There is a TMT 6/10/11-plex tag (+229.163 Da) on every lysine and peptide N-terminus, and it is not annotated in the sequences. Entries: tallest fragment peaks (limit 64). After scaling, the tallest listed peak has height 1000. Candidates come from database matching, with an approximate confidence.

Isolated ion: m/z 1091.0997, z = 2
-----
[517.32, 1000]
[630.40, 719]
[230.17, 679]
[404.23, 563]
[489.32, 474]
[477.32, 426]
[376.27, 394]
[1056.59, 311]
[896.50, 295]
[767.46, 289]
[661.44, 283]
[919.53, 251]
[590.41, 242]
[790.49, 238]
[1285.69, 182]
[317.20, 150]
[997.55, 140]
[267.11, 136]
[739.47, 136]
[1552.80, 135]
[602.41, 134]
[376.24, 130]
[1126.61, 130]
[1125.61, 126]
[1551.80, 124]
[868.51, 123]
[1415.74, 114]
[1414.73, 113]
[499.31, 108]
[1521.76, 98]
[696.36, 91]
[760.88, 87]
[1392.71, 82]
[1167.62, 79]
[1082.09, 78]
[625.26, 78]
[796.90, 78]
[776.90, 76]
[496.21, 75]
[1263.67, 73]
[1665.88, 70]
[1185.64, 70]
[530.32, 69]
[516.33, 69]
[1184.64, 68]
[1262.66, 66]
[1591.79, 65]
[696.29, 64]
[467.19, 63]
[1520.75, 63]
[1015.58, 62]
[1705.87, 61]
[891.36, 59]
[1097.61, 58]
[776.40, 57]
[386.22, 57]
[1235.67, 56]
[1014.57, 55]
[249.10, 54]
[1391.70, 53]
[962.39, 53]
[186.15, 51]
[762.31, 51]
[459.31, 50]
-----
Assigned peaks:
ion	m/z
whole tag	230.17
internal HE-H2O	249.10
internal HE	267.11
b1	317.20
a2	376.24
y1	376.27
b2-H2O	386.22
b2	404.23
y2-H2O	459.31
internal HEEA	467.19
y2	477.32
a3	489.32
internal HETQ	496.21
b3-H2O	499.31
b3	517.32
y3	590.41
a4	602.41
b4	630.40
y4	661.44
b10²⁺	696.36
a5	739.47
b11²⁺	760.88
b5	767.46
y11²⁺	776.40
y11²⁺ M+1	776.90
y5	790.49
a6	868.51
b6	896.50
y6	919.53
b7	997.55
y7	1056.59
prec-H2O²⁺	1082.09
a8	1097.61
b8	1125.61
b8 M+1	1126.61
y8-NH3	1167.62
y8	1184.64
y8 M+1	1185.64
b9	1262.66
b9 M+1	1263.67
y9	1285.69
b10	1391.70
b10 M+1	1392.71
y10	1414.73
y10 M+1	1415.74
b11	1520.75
b11 M+1	1521.76
y11	1551.80
y11 M+1	1552.80
b12	1591.79
Candidate: SSIIHETQHEEALTK (confident)
Calculated mass: 2180.1843 Da
Precursor mass error: +0.3 ppm
Intensity explained: 92%
Cleavages seen: 14 of 14
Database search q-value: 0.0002
Source protein: Titin (sls, Q9I7U4)
Residues: 1920-1934
Precursor neutral mass: 2180.185 Da
Order taken from the database: none

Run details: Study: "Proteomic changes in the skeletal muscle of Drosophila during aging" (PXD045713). Sample from Drosophila melanogaster. Recorded for this sample: run type: fraction series; strain: w1118; material: thorax (skeletal muscle), male; mixed conditions: age 1 week and 8 weeks; fraction: 10. Cleaved with trypsin. Fragment spectra were generated by HCD and measured on Orbitrap Fusion.